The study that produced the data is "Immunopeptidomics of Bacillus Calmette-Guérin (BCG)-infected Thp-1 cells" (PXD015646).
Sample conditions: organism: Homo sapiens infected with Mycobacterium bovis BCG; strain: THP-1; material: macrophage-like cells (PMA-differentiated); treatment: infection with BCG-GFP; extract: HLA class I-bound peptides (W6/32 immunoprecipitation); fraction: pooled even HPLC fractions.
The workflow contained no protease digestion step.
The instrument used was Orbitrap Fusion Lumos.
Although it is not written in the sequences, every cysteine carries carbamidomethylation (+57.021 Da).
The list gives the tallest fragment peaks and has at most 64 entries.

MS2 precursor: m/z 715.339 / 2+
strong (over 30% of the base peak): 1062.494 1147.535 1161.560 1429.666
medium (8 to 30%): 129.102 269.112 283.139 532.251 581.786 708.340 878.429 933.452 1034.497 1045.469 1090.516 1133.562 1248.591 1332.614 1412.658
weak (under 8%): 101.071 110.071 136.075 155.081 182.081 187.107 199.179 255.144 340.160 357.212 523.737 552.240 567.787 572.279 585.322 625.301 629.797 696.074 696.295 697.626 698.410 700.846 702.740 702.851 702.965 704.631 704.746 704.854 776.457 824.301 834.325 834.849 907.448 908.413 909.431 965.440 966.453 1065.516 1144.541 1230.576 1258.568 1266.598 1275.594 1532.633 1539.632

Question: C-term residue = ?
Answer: The residue is tyrosine (Y).

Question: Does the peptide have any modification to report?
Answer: No modifications to list.

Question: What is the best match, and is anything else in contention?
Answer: PGQGPDRPQEVSY (0.99)

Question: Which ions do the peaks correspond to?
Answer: 101.07 = immonium Q, 136.08 = immonium Y, 155.08 = b2, 182.08 = y1, 187.11 = internal VS, 255.14 = a3, 269.11 = y2, 283.14 = b3, 340.16 = b4, 552.24 = b6, 572.28 = b11-H2O^2+, 708.34 = b7, 878.43 = y7, 933.45 = b9, 1034.50 = a10, 1045.47 = b10-NH3, 1062.49 = b10, 1090.52 = y9, 1133.56 = a11, 1144.54 = b11-NH3, 1147.54 = y10, 1161.56 = b11, 1230.58 = b12-H2O, 1248.59 = b12, 1258.57 = y11-NH3, 1275.59 = y11, 1332.61 = y12, 1429.67 = prec

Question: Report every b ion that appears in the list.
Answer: b2, b3, b4, b6, b7, b9, b10, b11 and b12.